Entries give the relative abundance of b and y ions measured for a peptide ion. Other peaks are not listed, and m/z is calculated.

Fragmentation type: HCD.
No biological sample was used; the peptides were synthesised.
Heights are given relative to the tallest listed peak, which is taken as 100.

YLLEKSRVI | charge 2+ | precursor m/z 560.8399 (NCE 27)
231.170/2 <y2>
277.155/66 <b2>
301.703/3 <y5(2+)>
366.224/6 <y6(2+)>
387.271/3 <y3>
390.239/12 <b3>
422.766/93 <y7(2+)>
445.758/16 <b7(2+)>
474.303/27 <y4>
479.308/45 <y8(2+)>
495.293/21 <b8(2+)>
519.281/8 <b4>
602.398/45 <y5>
647.376/1 <b5>
731.441/68 <y6>
844.525/100 <y7>
890.509/3 <b7>
957.609/4 <y8>

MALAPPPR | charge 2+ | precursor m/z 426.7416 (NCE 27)
175.119/2 <y1>
203.085/40 <b2>
233.642/33 <y4(2+)>
269.161/2 <y5(2+)>
272.172/2 <y2>
316.169/39 <b3>
369.224/7 <y3>
387.206/5 <b4>
466.277/100 <y4>
537.314/35 <y5>
650.398/24 <y6>
721.436/11 <y7>

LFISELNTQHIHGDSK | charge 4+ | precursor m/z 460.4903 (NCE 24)
234.145/24 <y2>
261.160/39 <b2>
341.505/1 <y9(3+)>
374.244/3 <b3>
379.520/2 <y10(3+)>
397.201/4 <y7(2+)>
406.193/8 <y4>
417.214/2 <y11(3+)>
461.230/6 <y8(2+)>
461.276/2 <b4>
489.239/10 <y13(3+)>
511.754/19 <y9(2+)>
526.934/21 <y14(3+)>
543.252/5 <y5>
568.776/35 <y10(2+)>
575.957/3 <y15(3+)>
590.318/5 <b5>
625.318/28 <y11(2+)>
656.336/3 <y6>
689.839/25 <y12(2+)>
703.403/1 <b6>
733.355/100 <y13(2+)>
789.897/2 <y14(2+)>
793.395/5 <y7>
921.454/1 <y8>

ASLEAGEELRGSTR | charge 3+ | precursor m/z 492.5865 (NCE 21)
159.076/13 <b2>
272.160/4 <b3>
345.206/2 <y6(2+)>
401.203/9 <b4>
409.728/2 <y7(2+)>
472.240/7 <b5>
474.249/15 <y8(2+)>
502.760/52 <y9(2+)>
538.278/93 <y10(2+)>
602.799/100 <y11(2+)>
659.341/52 <y12(2+)>
702.857/12 <y13(2+)>

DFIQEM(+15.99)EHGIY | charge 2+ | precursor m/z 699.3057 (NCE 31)
182.081/17 <y1>
263.103/100 <b2>
376.187/15 <b3>
489.246/17 <y4>
568.258/3 <y9(2+)>
633.288/3 <b5>
765.324/14 <y6>
894.366/35 <y7>
1022.425/29 <y8>
1103.446/8 <b9>
1135.509/12 <y9>

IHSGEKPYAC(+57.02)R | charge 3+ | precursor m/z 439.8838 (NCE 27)
175.119/4 <y1>
251.150/36 <b2>
333.655/29 <y5(2+)>
338.182/4 <b3>
397.703/7 <y6(2+)>
406.187/11 <y3>
456.732/2 <b8(2+)>
490.735/10 <y8(2+)>
524.246/5 <b5>
534.251/100 <y9(2+)>
569.250/13 <y4>
602.780/20 <y10(2+)>
652.341/2 <b6>
666.303/50 <y5>